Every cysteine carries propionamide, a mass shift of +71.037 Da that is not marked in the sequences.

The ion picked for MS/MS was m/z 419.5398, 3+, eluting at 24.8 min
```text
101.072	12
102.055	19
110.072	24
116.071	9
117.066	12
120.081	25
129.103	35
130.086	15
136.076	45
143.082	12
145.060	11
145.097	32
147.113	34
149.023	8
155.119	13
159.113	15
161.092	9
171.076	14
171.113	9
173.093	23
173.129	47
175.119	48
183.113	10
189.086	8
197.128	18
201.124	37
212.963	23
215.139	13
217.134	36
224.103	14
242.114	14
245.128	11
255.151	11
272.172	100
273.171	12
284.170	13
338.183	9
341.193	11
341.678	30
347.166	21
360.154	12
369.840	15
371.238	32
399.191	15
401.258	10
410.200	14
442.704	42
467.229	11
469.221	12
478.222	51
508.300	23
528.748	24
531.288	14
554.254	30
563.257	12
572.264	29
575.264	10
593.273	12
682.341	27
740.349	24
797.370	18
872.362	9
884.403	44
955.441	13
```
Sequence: LSTASDCHVPR, 99%
Modifications: only the fixed ones | Error: -0.3 ppm | Explained intensity: 55% | Cleavages seen: 10 of 10 | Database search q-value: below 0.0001 | Protein: long-chain-fatty-acid--CoA ligase (SLC27A6, A0AAA9SII8) | Residues: 254-264 | Species: Bos taurus | Neutral mass: 1255.598 Da | Order taken from the database: none
Fragment annotation: immonium H (110.072); internal TA-CO (145.097); internal ST-CO (161.092); internal ST-H2O (171.076); internal TA (173.093); a2 (173.129); y1 (175.119); b2-H2O (183.113); internal ST (189.086); internal VP (197.128); b2 (201.124); y2 (272.172); y5++ (341.678); y3 (371.238); y6++ (399.191); y7++ (442.704); y8-H2O++ (469.221); y8++ (478.222); y4 (508.300); y9++ (528.748); y10-H2O++ (563.257); y10++ (572.264); b6 (575.264); y5 (682.341); y6 (797.370); y7 (884.403); y8 (955.441)

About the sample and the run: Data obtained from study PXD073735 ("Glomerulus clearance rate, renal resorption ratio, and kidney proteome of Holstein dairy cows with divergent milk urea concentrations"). Organism(s): Bos taurus. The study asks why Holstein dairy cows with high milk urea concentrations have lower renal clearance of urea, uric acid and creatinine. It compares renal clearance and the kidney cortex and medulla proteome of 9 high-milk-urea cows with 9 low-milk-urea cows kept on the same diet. Conditions of this sample: strain: German Holstein; material: kidney cortex and medulla; medium: total mixed ration, 15% crude protein. Proteolysis: trypsin. Acquired on Q Exactive HF.